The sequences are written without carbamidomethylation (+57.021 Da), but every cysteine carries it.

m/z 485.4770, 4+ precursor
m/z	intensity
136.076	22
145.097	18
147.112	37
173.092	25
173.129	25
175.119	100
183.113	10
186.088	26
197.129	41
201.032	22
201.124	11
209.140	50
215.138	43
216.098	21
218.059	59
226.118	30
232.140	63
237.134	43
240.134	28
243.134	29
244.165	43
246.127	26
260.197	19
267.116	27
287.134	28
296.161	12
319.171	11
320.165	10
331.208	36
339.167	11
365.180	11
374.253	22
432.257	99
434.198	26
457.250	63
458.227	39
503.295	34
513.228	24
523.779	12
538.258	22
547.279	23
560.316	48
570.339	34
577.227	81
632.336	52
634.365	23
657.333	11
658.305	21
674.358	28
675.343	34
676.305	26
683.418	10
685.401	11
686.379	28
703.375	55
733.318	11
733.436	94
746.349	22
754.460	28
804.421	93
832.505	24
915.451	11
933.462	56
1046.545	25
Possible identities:
1. KM[+15.9949]EDGVGCLETAEEAKR, probability 99%
Mods: oxidation on M2; Elemental formula: C77H131N23O31S2; Calculated mass: 1937.8823 Da; Precursor error: -1.7 ppm; Share of listed intensity explained: 30%; Cleavages seen: 11 of 16; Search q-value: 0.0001; Residues whose order the peaks leave open: K1-G5, A15-K16
Explained peaks:
136.076	22	?
145.097	18	?
147.112	37	?
173.092	25	?
173.129	25	?
175.119	100	y1
183.113	10	?
186.088	26	?
197.129	41	?
201.032	22	?
201.124	11	?
209.140	50	?
215.138	43	?
216.098	21	?
218.059	59	?
226.118	30	?
232.140	63	?
237.134	43	?
240.134	28	?
243.134	29	?
244.165	43	?
246.127	26	?
260.197	19	?
267.116	27	?
287.134	28	?
296.161	12	?
319.171	11	?
320.165	10	?
331.208	36	?
339.167	11	?
365.180	11	?
374.253	22	y3
432.257	99	?
434.198	26	?
457.250	63	?
458.227	39	y8-H2O²⁺
503.295	34	y4
513.228	24	b5-CH4SO
523.779	12	y9²⁺
538.258	22	?
547.279	23	?
560.316	48	?
570.339	34	?
577.227	81	b5
632.336	52	y5
634.365	23	?
657.333	11	?
658.305	21	?
674.358	28	?
675.343	34	?
676.305	26	b6
683.418	10	?
685.401	11	?
686.379	28	?
703.375	55	y6
733.318	11	b7
733.436	94	?
746.349	22	?
754.460	28	?
804.421	93	y7
832.505	24	?
915.451	11	y8-H2O
933.462	56	y8
1046.545	25	y9

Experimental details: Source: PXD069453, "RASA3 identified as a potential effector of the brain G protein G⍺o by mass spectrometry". Biological source: Mus musculus. Conditions of this sample: material: whole brain lysate immunoprecipitate; treatment: anti-Gαo IP, GTPγS; dose: 100 µM nucleotide; extract: gel plug in-gel tryptic digest. The sample was digested using trypsin. Instrument and fragmentation method: Q Exactive Plus, HCD.